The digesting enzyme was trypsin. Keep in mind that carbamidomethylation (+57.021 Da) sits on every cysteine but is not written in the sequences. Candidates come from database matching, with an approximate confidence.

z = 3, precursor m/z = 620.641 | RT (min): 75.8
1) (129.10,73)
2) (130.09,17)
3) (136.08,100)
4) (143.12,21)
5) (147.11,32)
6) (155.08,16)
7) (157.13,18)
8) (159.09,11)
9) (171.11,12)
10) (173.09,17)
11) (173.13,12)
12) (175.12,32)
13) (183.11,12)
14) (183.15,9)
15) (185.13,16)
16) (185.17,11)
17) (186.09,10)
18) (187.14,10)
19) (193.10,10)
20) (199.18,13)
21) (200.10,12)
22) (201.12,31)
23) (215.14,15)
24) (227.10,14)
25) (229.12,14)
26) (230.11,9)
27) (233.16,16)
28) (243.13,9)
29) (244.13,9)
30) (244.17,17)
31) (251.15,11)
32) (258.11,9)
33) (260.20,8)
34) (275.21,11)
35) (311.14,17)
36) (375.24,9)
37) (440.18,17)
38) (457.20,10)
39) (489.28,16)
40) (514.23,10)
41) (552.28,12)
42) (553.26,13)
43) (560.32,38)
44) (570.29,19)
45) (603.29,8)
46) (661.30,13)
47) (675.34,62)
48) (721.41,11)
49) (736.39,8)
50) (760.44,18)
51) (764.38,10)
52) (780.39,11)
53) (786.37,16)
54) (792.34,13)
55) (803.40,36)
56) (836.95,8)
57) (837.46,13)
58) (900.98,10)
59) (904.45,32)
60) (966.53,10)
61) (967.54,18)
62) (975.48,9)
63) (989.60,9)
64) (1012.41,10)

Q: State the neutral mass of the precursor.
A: Neutral mass = 3 × (m/z − 1.00728) = 1858.901 Da.

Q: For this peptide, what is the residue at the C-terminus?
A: R (arginine).

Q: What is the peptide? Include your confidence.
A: QAQEILDSATQDANSIR - high, 99%

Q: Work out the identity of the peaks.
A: 175.12 y(1), 375.24 y(3), 489.28 y(4), 560.32 y(5), 675.34 y(6), 803.40 y(7), 904.45 y(8), 975.48 y(9), 200.10 b(2), 457.20 b(4), 570.29 b(5), 786.37 y(7)-NH3, 311.14 b(3)-NH3, 440.18 b(4)-NH3, 552.28 b(5)-H2O, 553.26 b(5)-NH3, 780.39 b(7)-H2O

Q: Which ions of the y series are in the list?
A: y1, y3, y4, y5, y6, y7, y8 and y9.

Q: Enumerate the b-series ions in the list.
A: b2, b4 and b5.

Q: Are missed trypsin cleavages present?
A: Zero.

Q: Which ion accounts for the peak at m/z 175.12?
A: Peak m/z 175.12 -> y(1): the last residue (R), charge 1+.